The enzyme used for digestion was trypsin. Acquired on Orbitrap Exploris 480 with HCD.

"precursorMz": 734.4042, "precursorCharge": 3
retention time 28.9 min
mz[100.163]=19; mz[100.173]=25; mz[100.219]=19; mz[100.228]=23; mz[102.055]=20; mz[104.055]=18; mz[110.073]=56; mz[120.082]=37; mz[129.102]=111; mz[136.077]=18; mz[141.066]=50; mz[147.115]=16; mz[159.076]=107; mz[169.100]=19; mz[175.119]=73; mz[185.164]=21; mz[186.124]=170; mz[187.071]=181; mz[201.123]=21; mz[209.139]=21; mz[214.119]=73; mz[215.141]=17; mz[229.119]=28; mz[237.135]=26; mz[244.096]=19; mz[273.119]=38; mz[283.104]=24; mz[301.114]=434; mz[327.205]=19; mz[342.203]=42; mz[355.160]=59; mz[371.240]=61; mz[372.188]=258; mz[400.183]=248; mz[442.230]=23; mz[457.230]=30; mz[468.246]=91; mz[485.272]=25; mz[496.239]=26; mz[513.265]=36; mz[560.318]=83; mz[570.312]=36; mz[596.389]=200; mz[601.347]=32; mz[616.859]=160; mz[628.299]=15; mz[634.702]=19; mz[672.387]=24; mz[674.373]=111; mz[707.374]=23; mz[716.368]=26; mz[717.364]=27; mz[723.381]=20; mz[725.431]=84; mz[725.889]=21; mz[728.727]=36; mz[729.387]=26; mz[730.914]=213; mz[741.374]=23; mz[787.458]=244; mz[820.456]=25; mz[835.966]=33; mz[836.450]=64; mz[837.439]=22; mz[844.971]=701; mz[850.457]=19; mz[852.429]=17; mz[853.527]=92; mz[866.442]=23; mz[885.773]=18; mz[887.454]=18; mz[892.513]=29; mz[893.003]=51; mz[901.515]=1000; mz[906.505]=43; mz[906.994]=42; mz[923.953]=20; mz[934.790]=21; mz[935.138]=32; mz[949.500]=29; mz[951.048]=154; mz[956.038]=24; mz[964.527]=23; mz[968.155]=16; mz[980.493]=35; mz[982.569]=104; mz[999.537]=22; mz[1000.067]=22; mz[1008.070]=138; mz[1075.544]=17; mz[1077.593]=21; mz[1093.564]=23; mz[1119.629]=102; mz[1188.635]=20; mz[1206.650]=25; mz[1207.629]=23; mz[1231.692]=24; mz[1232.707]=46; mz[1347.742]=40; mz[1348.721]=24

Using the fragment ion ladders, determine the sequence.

The neutral mass is 2200.191 Da for the 3+ precursor at m/z 734.4042.

From the C-terminus, the y series, with water plus one proton (19.018) as its origin:
y1 175.119: +156.101 = R
y3 371.240: +196.121 = tentatively P + V, order unknown
y5 596.389: +225.149 = tentatively K + P, order unknown
y6 725.431: +129.042 = E
y7 853.527: +128.096 = K
y8 982.569: +129.042 = E
y9 1119.629: +137.060 = H
y10 1232.707: +113.078 = L/I
y11 1347.742: +115.035 = D
Taking the last y ion from MH+ leaves 853.46 = a stretch of undetermined residues

The b series goes from the N-terminus, and its starting value is a proton (1.007):
b ion 187.071: +186.064 = tentatively W, or A + D, or E + G, order unknown
b ion 301.114: +114.043 = N
b ion 400.183: +99.069 = V
b ion 513.265: +113.082 = L/I
b ion 628.299: +115.034 = D
b ion 741.374: +113.075 = L/I

From b 741.374, y 1347.742 and the neutral mass: 113.09 = L/I

What the steps support is (186.064 Da)NVLDLLDLHEKE(225.149 Da)(196.121 Da)R; they leave the rest open. I and L are not distinguished.

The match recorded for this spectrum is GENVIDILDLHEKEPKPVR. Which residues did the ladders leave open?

186.064: GE, 186.064 by calculation
225.149: PK, 225.148 by calculation
196.121: PV, 196.121 by calculation
Whole peptide: calculated 2200.185 Da, measured 2200.191.

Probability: 99%
Labelled peaks: y1 at 175.119, y3 at 371.240, y3++ at 186.124, y5 at 596.389, y6 at 725.431, y7 at 853.527, y8 at 982.569, y9 at 1119.629, y9++ at 560.318, y10 at 1232.707, y10++ at 616.859, y11 at 1347.742, y11++ at 674.373, y12++ at 730.914, y13++ at 787.458, y14++ at 844.971, y15++ at 901.515, y16++ at 951.048, y17++ at 1008.070, b2 at 187.071, b3 at 301.114, b4 at 400.183, b5 at 513.265, b6 at 628.299, b7 at 741.374, y14-H2O++ at 835.966, y15-H2O++ at 892.513, y15-NH3++ at 893.003, b3-H2O at 283.104, b5-NH3 at 496.239, b8-H2O at 836.450, b8-NH3 at 837.439, a2 at 159.076, a3 at 273.119, a4 at 372.188, a5 at 485.272, prec-NH3+++ at 728.727, int ID-CO at 201.123, int NV at 214.119, int ID at 229.119, int NVI at 327.205, int IDI at 342.203, int NVID at 442.230, int DILD at 457.230, immonium E at 102.055, immonium H at 110.073